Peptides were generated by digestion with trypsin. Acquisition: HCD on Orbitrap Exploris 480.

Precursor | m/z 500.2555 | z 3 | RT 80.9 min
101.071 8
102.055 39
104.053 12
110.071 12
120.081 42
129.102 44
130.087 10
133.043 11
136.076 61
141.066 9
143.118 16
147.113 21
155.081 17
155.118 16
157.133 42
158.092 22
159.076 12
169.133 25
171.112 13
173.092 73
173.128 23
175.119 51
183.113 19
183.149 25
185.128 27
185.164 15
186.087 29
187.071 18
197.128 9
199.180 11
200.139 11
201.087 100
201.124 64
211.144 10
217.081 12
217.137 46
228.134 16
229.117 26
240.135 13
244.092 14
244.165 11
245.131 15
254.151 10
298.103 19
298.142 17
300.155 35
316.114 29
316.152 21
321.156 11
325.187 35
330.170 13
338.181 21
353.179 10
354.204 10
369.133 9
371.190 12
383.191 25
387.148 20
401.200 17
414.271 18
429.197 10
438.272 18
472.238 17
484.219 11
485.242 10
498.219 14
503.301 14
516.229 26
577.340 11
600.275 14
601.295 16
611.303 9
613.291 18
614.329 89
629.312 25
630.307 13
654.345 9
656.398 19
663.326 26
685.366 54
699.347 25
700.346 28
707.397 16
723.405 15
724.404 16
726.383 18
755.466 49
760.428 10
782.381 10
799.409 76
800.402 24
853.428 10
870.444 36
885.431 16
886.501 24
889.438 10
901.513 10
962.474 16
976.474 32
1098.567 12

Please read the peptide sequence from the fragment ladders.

Precursor: m/z 500.2555; charge: 3+; neutral mass: 1497.745 Da.

y-ion ladder, read starting at the C-terminus, from H2O plus a proton (19.018):
y1 175.119: +156.101 = R
y2 338.181: +163.062 = Y
y4 614.329: +276.148 = perhaps L/I + Y (order unknown)
y5 685.366: +71.037 = A
y6 799.409: +114.043 = N
y7 870.444: +71.035 = A
y9 1098.567: +228.123 = perhaps D + L/I, or E + V (order unknown)
From the last y ion up to MH+: 400.18 = a stretch of undetermined residues

b series read N-terminus first; origin at a proton (1.007):
b2 201.087: +200.080 = perhaps A + E (order unknown)
b3 300.155: +99.068 = V
b4 401.200: +101.045 = T
b5 516.229: +115.029 = D
b6 629.312: +113.083 = L/I
b7 700.346: +71.034 = A
b9 885.431: +185.085 = perhaps A + N, or G + Q (order unknown)

Result: <200.080>VTDLANA<276.148>YR, incomplete where a mass is shown. L is written for L/I.

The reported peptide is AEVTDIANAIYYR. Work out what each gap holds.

AE weighs 200.080, for the gap of 200.080.
IY weighs 276.147, for the gap of 276.148.
Peptide mass: 1497.746 Da (calculated).

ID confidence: very high
Peak assignments:
* 102.055 = imm. E
* 136.076 = imm. Y
* 158.092 = y1-NH3
* 173.092 = a2
* 175.119 = y1
* 201.087 = b2
* 298.142 = int VTD-H2O
* 300.155 = b3
* 316.152 = int VTD
* 321.156 = y2-NH3
* 338.181 = y2
* 383.191 = b4-H2O
* 401.200 = b4
* 484.219 = y3-NH3
* 498.219 = b5-H2O
* 516.229 = b5
* 611.303 = b6-H2O
* 614.329 = y4
* 629.312 = b6
* 685.366 = y5
* 700.346 = b7
* 782.381 = y6-NH3
* 799.409 = y6
* 853.428 = y7-NH3
* 870.444 = y7
* 885.431 = b9
* 1098.567 = y9